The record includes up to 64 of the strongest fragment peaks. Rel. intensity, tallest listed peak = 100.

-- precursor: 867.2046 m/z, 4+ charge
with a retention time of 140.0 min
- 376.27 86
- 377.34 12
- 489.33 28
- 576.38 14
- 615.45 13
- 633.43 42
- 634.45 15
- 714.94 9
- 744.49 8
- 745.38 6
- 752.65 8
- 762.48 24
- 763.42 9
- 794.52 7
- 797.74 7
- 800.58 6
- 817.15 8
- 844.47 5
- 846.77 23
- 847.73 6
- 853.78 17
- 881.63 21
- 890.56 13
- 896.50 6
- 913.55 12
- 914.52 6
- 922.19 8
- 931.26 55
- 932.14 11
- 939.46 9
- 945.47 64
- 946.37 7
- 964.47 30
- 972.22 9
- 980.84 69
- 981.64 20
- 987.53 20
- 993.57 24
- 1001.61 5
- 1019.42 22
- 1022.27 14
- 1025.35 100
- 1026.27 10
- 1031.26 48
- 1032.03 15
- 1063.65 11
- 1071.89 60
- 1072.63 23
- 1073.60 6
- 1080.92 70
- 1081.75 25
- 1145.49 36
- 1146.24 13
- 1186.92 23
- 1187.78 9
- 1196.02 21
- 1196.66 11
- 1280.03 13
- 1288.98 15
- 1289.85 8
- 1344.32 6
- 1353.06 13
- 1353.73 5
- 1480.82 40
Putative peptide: M[Oxidation]LLADQGQSWK[TMT6plex]EEVVTVETWQEGSLK[TMT6plex]
Assignment confidence: 99%
Modified residues: oxidation on M1, a TMT 6/10/11-plex tag on K11 and a TMT 6/10/11-plex tag on K26
Formula: C148[13C]8H247N35[15N]2O49S
Precursor mass error: -0.3 ppm
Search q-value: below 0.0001
Protein: Glutathione S-transferase P (GSTP1, P09211)
Position in protein: 20-45
Protein's organism: Homo sapiens
Measured neutral mass: 3464.789 Da
Residues whose order the peaks leave open: M1-K11
Peak annotations:
y(1): 376.27
y(2): 489.33
y(3): 576.38
y(4): 633.43
y(5): 762.48
y(6): 890.56
b(11)^2+: 752.65
b(12)^2+: 817.15
b(13)^2+: 881.63
b(14)^2+: 931.26
b(15)^2+: 980.84
b(16)^2+: 1031.26
b(17)^2+: 1080.92
b(18)^2+: 1145.49
b(19)^2+: 1196.02
y(4)-18: 615.45
y(5)-18: 744.49
b(14)-18^2+: 922.19
b(16)-18^2+: 1022.27
b(20)^2+ or y(18)-17^2+: 1288.98
b(21)^2+ or y(19)-17^2+: 1353.06
y(1) 13C: 377.34
y(4) 13C: 634.45
y(5) 13C: 763.42

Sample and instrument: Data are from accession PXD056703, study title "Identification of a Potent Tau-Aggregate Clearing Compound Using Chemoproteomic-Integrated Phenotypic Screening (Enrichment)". Sample: Homo sapiens. Conditions of this sample: strain: SH-SY5Y; material: cell lysate; extract: streptavidin enrichment of probe-labelled proteins. Protein cleavage by trypsin. Spectra were recorded on Orbitrap Fusion Lumos using CID fragmentation. The fragment scans are low resolution (about ±0.5 m/z).